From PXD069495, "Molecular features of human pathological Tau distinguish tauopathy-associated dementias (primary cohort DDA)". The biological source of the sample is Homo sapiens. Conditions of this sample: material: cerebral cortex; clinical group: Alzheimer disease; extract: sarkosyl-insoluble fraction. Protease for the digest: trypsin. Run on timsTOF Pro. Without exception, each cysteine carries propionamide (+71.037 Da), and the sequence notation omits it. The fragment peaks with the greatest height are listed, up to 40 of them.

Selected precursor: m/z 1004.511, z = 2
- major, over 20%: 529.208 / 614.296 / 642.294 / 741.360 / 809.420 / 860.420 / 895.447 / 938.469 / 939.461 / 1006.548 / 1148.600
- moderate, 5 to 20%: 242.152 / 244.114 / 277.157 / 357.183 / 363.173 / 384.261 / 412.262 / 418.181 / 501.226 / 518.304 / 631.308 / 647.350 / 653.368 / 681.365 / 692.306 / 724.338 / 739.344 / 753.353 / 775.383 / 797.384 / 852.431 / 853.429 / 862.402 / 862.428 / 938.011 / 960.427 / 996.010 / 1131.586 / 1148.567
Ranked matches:
#1 YLLQYQEPIPCEQLVT (confidence 90%)
Modified residues: only the fixed ones
Formula: C92H142N20O28S
Calculated mass: 2007.0023 Da
Share of listed intensity explained: 61%
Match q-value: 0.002
Species: Homo sapiens
Precursor neutral mass: 2007.007 Da
Specificity: one end was not made by the enzyme
Residues whose order the peaks leave open: Y1-L2, L3-Q4, P8-I9, P10-T16
Interpreted peaks: 277.157 b2 | 518.304 b4 | 529.208 PCEQ internal | 642.294 PCEQL internal | 653.368 a5 | 681.365 b5 | 741.360 PCEQLV internal | 809.420 b6 | 860.420 y7 | 938.469 b7 | 996.010 parent-NH3^2 | 1131.586 b9-NH3 | 1148.600 b9